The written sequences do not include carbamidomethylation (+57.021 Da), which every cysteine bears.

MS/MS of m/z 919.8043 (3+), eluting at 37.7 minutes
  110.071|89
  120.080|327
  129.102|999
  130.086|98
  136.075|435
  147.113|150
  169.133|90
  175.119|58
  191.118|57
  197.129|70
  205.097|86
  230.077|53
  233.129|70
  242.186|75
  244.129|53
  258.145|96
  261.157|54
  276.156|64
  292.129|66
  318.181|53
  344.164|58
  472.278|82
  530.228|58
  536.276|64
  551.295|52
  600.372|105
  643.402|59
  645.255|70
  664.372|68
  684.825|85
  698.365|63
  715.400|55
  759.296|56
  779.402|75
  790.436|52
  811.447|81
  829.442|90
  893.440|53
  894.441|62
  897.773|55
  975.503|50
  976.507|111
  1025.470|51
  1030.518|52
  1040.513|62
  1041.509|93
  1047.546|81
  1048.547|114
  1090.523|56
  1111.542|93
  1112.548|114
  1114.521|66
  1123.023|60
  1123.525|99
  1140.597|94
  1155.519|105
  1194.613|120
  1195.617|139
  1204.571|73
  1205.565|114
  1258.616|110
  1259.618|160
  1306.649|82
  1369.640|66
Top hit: KGHDIFILSEPYVEVNHVQQYNK
How sure: 90%
Precursor mass error: -0.4 ppm; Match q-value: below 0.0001; From protein: Uncharacterized protein (CUB97_09355, A0A2M8MBF3); Protein positions: 99-121; Measured neutral mass: 2756.391 Da
What each peak is:
110.071: immonium H
120.080: immonium F
129.102: y1-H2O+
130.086: y1-NH3+
136.075: immonium Y
147.113: y1+
244.129: y2-NH3+
261.157: y2+
276.156: b5++
551.295: b5+
698.365: b6+
779.402: y6+
811.447: b7+
1030.518: y8+
1112.548: y9-NH3+
1140.597: b10+
1258.616: y10+
1259.618: y10+ isotope
1306.649: y22-NH3++
Looks chimeric with: FGIKPVM[Oxidation]GEDNYQFAFNDKM[Oxidation]IEK [z=3] - b2+ 205.097, b3+ 318.181, y4+ 536.276, y5+ 664.372, y7+ 893.440, b9+ 975.503, y8+ 1040.513, b10+ 1090.523, y9+ 1111.542, b11+ 1204.571

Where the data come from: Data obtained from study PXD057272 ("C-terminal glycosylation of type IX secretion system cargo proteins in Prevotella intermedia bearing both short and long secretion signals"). Sample source (organism): Prevotella intermedia ATCC 25611 = DSM 20706. The sample: strain: ATCC 25611; medium: brain-heart infusion and tryptic soy broth with hemin, vitamin K and cysteine; time: 24 h growth. The protein sample was treated with trypsin for digestion. Acquired on Orbitrap Fusion Lumos.